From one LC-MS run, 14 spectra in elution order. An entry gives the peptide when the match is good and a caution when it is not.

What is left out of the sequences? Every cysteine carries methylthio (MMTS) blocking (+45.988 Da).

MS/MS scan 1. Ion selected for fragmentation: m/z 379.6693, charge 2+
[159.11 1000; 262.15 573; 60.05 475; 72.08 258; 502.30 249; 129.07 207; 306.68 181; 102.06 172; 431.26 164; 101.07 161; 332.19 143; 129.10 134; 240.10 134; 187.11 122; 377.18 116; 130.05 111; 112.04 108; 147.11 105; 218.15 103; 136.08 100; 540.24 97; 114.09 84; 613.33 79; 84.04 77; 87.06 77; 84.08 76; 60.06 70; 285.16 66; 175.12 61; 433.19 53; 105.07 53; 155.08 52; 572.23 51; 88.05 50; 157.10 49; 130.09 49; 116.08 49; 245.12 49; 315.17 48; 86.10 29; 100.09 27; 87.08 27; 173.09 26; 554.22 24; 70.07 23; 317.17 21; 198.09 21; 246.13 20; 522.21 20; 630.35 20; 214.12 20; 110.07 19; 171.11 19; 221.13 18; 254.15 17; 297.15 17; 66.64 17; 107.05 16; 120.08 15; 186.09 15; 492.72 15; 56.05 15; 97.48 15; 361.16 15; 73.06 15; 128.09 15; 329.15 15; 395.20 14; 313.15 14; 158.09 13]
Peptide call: unidentified

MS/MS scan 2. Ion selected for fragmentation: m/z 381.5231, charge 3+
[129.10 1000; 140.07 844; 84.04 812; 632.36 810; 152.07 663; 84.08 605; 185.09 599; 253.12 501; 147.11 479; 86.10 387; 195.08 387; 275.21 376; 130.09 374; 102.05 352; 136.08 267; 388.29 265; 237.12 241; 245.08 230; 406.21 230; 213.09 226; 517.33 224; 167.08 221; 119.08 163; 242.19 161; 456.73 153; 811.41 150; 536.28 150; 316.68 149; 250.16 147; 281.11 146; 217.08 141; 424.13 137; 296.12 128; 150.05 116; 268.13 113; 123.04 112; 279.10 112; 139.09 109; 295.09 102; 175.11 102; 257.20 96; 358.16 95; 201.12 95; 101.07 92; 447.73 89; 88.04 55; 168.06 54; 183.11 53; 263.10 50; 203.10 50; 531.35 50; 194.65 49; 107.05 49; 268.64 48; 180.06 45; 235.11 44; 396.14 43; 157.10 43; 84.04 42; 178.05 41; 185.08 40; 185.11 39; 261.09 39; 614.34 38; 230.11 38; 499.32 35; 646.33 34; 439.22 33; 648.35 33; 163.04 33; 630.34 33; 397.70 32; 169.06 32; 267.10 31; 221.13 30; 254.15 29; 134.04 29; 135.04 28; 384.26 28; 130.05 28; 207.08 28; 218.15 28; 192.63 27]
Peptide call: ESLFCELKK, 65%; or other, 35%
Explained peaks: y1-H2O at 129.10, immonium E-H2O at 84.04, immonium K-NH3 at 84.08, y1 at 147.11, immonium L/I at 86.10, y2 at 275.21, y1-NH3 at 130.09, a1 at 102.05, y3 at 388.29, y4 at 517.33, y4-H2O++ at 250.16, b2 at 217.08, y2-H2O at 257.20, y3++ at 194.65, y4-H2O at 499.32

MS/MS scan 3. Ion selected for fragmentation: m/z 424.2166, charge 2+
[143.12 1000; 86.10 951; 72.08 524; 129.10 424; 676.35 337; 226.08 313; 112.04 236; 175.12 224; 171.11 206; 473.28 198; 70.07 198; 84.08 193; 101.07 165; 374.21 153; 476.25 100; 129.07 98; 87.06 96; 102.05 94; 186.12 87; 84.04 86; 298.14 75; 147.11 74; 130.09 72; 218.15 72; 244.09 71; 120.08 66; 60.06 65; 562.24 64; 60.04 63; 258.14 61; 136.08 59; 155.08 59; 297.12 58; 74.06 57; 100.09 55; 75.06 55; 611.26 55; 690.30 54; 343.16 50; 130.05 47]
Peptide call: unassigned

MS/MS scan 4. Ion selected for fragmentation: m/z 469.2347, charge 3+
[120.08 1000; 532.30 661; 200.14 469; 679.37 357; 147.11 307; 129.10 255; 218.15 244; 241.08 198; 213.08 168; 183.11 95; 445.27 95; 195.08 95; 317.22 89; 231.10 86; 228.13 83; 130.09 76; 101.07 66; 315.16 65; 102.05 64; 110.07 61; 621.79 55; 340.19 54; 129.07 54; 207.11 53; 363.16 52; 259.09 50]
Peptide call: not identified

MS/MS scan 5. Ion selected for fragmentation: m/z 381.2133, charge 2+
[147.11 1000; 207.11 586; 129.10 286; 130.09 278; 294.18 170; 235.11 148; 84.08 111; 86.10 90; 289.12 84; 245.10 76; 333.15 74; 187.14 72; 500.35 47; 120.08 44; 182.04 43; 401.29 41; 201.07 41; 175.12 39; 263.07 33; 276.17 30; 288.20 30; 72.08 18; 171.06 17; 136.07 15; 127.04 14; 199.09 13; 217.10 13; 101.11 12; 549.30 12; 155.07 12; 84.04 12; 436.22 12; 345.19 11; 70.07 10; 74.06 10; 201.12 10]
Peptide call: none found

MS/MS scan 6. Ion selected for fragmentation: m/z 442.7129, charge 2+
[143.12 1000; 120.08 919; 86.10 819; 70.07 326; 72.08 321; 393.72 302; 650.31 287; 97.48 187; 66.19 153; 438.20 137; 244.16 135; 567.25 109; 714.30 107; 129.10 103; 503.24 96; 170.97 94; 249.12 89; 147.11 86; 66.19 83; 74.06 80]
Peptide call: GLFESGM[Oxidation]K, 80%; or other, 20%
Explained peaks: a2 at 143.12, immonium F at 120.08, immonium L/I at 86.10, y4 at 438.20, y5 at 567.25, y6 at 714.30, y1-H2O at 129.10, y1 at 147.11

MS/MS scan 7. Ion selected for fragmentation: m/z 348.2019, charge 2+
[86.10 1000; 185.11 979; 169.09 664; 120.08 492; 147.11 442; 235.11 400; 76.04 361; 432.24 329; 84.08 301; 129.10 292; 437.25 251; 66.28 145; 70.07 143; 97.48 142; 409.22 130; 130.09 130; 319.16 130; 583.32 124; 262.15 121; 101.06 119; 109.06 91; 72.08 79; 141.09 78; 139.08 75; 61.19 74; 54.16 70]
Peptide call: no reliable match

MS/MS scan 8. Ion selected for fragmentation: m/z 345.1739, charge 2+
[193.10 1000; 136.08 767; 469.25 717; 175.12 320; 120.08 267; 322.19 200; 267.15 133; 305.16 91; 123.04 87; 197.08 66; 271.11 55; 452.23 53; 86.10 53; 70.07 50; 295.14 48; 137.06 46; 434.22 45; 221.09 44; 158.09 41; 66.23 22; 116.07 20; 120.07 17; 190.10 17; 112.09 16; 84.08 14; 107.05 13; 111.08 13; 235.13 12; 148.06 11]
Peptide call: no peptide assigned

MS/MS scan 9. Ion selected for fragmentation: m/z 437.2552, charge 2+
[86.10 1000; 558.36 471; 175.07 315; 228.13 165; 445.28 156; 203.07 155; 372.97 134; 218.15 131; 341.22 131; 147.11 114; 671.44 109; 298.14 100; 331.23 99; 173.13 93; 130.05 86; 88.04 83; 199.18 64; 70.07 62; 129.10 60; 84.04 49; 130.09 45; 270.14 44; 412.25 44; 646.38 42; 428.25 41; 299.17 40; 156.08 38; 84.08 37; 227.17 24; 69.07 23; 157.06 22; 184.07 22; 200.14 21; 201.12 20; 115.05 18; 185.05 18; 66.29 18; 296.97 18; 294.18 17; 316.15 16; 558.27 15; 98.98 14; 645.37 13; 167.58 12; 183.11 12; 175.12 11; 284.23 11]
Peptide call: DSILNLAK, 99%
Modifications: none; Bond coverage: 6 of 7; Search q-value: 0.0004; Taxon: Saccharomyces cerevisiae
Explained peaks: immonium L/I at 86.10, y5 at 558.36, a2 at 175.07, LN internal at 228.13, y4 at 445.28, b2 at 203.07, y2 at 218.15, ILN internal at 341.22, y1 at 147.11, y6 at 671.44, b3-H2O at 298.14, y3 at 331.23, a1 at 88.04, IL-CO internal at 199.18, y1-H2O at 129.10, y1-NH3 at 130.09, LNLA internal at 412.25, parent-H2O++ at 428.25, NLA internal at 299.17, immonium K-NH3 at 84.08, IL internal at 227.17, y2-H2O at 200.14, y2-NH3 at 201.12, b2-H2O at 185.05, b3 at 316.15

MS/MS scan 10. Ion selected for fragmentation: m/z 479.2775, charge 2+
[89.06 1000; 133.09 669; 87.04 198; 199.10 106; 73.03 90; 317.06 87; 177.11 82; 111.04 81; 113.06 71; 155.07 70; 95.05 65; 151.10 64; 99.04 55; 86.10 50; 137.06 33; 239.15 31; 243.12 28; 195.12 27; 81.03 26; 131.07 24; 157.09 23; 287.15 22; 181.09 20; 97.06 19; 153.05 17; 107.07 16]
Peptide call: no confident match

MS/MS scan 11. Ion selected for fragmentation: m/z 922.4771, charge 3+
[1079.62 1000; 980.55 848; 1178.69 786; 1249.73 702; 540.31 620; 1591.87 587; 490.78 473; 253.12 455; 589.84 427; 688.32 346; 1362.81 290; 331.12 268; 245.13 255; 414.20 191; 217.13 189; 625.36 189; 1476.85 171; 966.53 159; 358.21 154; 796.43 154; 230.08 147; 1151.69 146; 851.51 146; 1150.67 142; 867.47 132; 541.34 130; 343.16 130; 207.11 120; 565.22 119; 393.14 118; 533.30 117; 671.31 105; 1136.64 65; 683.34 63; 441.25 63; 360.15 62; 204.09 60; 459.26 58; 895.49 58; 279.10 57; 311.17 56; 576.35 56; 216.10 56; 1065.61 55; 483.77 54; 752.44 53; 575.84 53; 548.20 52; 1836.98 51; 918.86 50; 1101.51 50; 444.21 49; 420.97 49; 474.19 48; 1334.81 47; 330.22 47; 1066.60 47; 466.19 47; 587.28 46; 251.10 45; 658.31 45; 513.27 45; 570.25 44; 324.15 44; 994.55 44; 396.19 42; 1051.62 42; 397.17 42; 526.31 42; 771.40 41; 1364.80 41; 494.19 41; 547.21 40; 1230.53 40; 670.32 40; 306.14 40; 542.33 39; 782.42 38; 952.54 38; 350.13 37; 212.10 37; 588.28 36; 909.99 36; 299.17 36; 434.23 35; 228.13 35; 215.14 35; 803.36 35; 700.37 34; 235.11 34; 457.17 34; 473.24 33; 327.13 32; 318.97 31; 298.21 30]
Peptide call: no reliable match

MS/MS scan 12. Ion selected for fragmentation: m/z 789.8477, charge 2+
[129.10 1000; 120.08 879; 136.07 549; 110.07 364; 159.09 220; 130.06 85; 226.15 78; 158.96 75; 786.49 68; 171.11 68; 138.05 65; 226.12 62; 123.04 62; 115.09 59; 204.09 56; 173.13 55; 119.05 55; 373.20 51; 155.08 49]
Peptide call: no peptide assigned

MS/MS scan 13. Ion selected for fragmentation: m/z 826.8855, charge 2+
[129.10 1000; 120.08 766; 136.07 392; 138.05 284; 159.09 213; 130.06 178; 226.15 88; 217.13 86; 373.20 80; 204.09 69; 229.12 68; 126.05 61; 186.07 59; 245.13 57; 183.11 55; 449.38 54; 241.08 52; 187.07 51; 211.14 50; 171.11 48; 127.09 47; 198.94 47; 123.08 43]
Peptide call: unknown

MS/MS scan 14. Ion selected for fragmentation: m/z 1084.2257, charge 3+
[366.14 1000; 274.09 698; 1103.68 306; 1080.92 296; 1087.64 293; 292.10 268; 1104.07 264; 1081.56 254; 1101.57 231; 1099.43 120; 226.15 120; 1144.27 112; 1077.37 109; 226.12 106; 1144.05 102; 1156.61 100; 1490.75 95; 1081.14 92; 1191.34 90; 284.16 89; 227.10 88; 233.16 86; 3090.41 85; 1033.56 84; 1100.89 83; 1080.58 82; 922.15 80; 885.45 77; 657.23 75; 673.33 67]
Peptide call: unidentified

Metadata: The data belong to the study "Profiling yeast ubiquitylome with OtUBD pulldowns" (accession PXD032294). Origin (species): Saccharomyces cerevisiae. The study tests an affinity resin built from a high-affinity ubiquitin-binding domain (OtUBD) for enriching ubiquitylated proteins from budding yeast lysates. One experiment compares OtUBD resin with a control resin under native and denaturing lysis. A second compares OtUBD-enriched ubiquitylomes of wild-type yeast with E3 ligase deletion strains (bre1Δ, pib1Δ) by label-free quantitation. The sample: material: whole cell lysate, affinity pulldown eluate; medium: YPD; time: mid-exponential phase. Protease used: trypsin. Spectra were acquired on Q Exactive.